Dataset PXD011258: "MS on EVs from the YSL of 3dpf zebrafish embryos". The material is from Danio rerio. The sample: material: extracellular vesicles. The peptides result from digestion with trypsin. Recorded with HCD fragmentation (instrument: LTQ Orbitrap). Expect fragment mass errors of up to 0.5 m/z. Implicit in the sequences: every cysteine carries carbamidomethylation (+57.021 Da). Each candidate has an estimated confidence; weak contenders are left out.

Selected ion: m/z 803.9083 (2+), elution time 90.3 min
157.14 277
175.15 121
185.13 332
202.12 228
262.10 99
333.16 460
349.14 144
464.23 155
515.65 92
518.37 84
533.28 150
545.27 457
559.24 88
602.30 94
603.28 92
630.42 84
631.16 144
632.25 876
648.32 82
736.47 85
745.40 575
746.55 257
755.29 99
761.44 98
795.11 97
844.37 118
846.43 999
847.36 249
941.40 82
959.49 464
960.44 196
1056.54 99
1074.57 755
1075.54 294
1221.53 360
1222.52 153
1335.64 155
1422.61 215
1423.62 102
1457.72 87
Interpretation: ALSNFDLTLSPDGTR, probability 0.99
Calculated mass: 1605.7999 Da
Precursor error: +1.4 ppm
Share of listed intensity explained: 86%
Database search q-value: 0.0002
From protein: FRAS1-related extracellular matrix protein 2a isoform X1 (frem2a, A0ACD6B5C5)
Species: Danio rerio
Neutral mass: 1605.802 Da
Interpreted peaks:
mz,ion
157.14,a2 or y1-H2O
175.15,y1
185.13,b2
333.16,y3
533.28,b5
545.27,y5
602.30,y11-H2O^2
630.42,b6-H2O
631.16,b6-NH3
632.25,y6
648.32,b6
745.40,y7
746.55,y7+i
761.44,b7
795.11,p-H2O^2
844.37,b8-H2O
846.43,y8
847.36,y8+i
959.49,y9
960.44,y9+i
1056.54,y10-H2O
1074.57,y10
1075.54,y10+i
1221.53,y11
1222.52,y11+i
1335.64,y12
1422.61,y13
1423.62,y13+i